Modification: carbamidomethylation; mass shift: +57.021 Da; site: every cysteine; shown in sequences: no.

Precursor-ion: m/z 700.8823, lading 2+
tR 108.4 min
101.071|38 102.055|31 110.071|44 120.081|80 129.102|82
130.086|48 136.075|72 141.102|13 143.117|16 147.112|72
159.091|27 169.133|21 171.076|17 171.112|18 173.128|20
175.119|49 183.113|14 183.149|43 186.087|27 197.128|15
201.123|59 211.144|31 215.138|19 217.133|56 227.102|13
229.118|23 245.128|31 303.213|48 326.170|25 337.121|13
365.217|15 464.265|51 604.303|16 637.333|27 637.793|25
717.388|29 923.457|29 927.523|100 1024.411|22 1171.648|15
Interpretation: DLPFPIIADDKR isolated at M+1 (prob. 0.90)
Modifications: none; Elemental formula: C64H102N16O19; Theoretical neutral mass: 1398.7507 Da; Bond coverage: 7 of 11; Stretches of unproven order: D1-L2, P5-I6, A8-D10
Assigned peaks: immonium F = 120.08 | y1 = 175.12 | a2 = 201.12 | b2 = 229.12 | y2 = 303.21 | b3 = 326.17 | y8++ = 464.27 | y5 = 604.30 | y6 = 717.39 | y8 = 927.52 | y10 = 1171.65

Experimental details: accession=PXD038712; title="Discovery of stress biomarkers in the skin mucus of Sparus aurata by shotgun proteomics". Source organism: Sparus aurata. The proteins underwent trypsin digestion. The instrument used was Q Exactive.